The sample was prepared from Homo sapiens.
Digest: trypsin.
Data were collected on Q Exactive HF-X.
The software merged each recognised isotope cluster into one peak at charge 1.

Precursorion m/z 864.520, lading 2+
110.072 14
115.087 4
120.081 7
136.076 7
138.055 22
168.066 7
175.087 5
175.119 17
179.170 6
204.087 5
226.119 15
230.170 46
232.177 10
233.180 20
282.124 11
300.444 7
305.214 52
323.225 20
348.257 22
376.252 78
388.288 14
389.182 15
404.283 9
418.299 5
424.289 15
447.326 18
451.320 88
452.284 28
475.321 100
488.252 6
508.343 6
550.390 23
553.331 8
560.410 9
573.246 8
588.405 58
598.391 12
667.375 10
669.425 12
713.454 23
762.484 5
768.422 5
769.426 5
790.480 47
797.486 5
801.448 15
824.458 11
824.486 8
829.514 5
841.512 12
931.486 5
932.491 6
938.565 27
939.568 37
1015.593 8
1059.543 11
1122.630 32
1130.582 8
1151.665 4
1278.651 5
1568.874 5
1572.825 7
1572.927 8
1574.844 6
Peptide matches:
- [TMTpro]-AVIW[Oxidation]PQYVK[TMTpro]	90%
Mods: a TMTpro tag on the N-terminus, oxidation on W4 and a TMTpro tag on K9
Intensity explained: 55%
Protein match: Growth hormone-inducible transmembrane protein (GHITM, Q9H3K2)
Location: 113-121
Species: Homo sapiens
Measured neutral mass: 1727.025 Da
Stretches of unproven order: none
Annotation: {"136.076": "Imm-Y", "226.119": "internal PQ", "305.214": "intact tag", "348.257": "a(1)", "376.252": "b(1)", "389.182": "internal PQY", "447.326": "a(2)", "451.320": "y(1)", "475.321": "b(2)", "488.252": "internal PQYV", "550.390": "y(2)", "560.410": "a(3)", "588.405": "b(3)", "713.454": "y(3)", "762.484": "a(4)", "790.480": "b(4)", "824.486": "y(4)-NH3", "841.512": "y(4)", "938.565": "y(5)", "1015.593": "b(6)"}